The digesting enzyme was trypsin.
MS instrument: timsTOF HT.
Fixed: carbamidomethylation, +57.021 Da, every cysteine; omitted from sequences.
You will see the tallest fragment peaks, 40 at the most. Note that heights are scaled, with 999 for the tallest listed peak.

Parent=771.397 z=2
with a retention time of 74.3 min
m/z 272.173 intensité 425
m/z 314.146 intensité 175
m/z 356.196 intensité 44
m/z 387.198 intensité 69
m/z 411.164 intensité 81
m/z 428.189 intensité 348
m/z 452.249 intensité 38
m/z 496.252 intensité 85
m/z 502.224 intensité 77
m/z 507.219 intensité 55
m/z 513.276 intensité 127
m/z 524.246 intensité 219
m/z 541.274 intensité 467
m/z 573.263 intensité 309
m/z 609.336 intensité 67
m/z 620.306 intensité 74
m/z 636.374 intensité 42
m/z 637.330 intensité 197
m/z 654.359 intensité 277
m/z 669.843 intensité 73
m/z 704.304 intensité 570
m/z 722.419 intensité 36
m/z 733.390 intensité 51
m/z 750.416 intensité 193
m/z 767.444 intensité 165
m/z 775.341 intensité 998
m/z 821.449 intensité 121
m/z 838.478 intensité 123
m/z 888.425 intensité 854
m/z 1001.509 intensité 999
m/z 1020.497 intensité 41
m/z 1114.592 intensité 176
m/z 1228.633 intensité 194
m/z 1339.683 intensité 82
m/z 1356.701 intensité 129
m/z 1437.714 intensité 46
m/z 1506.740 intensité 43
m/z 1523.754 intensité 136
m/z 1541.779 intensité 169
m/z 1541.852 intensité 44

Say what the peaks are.
| m/z | ion |
|---|---|
| 272.173 | y2 +PR |
| 387.198 | y3 +D |
| 502.224 | y4 +D |
| 573.263 | y5 +A |
| 704.304 | y6 +M |
| 775.341 | y7 +A |
| 888.425 | y8 +L |
| 1001.509 | y9 +L |
| 1114.592 | y10 +I |
| 1228.633 | y11 +N |
| 1356.701 | y12 +Q |
| 314.146 | b3 +NAQ |
| 428.189 | b4 +N |
| 541.274 | b5 +I |
| 654.359 | b6 +L |
| 767.444 | b7 +L |
| 838.478 | b8 +A |
| 669.843 | y12-H2O²⁺ |
| 411.164 | b4-NH3 |
| 524.246 | b5-NH3 |
| 637.330 | b6-NH3 |
| 750.416 | b7-NH3 |
| 821.449 | b8-NH3 |
| 513.276 | a5 |
| 1541.779 | precursor |
| 356.196 | internal-QNI |

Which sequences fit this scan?
NAQNILLAMADDPR, probability 99%

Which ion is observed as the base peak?
The ion at m/z 1001.509 is y9, corresponding to the last 9 residues (LLAMADDPR), charge 1+.

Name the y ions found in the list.
y2, y3, y4, y5, y6, y7, y8, y9, y10, y11 and y12.

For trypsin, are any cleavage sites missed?
Missed cleavages: none.